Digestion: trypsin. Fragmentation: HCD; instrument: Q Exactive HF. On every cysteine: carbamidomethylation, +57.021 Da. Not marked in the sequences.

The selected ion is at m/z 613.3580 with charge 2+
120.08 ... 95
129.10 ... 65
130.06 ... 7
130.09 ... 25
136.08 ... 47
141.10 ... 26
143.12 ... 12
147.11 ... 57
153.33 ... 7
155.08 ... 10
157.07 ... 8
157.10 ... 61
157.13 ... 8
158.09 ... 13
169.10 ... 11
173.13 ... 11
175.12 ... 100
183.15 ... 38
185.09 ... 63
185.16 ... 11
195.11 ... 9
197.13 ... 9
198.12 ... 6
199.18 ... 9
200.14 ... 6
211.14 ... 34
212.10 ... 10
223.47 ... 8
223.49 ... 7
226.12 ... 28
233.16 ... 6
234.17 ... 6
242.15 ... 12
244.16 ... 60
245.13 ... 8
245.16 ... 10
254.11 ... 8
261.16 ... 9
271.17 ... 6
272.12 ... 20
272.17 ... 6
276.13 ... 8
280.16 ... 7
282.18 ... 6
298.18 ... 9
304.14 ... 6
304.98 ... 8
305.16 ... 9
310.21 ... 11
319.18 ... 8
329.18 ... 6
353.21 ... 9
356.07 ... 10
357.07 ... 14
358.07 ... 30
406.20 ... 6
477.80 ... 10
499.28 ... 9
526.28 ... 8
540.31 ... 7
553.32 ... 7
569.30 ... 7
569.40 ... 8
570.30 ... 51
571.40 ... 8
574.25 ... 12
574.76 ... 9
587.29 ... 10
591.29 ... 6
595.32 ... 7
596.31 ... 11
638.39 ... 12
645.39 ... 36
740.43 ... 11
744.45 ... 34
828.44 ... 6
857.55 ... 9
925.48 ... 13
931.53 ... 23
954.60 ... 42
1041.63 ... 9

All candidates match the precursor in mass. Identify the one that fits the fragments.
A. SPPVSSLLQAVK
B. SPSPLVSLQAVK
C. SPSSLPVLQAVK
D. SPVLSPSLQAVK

Choice B, SPSPLVSLQAVK. b and y ions matched to peaks: 3 for A, 9 for B, 6 for C and 4 for D.

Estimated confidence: 99%
Explained peaks:
- y1-H2O, 129.10
- b2, 185.09
- a2, 157.10
- y1, 147.11
- y9, 954.60
- y6, 645.39
- y7, 744.45
- y1-NH3, 130.09
- b3, 272.12
- internal PLV, 310.21
- y9^2+, 477.80
- internal SPL, 298.18
- y8, 857.55
- y10, 1041.63
- b3-H2O, 254.11
- internal SPL-H2O, 280.16
- internal SLQ, 329.18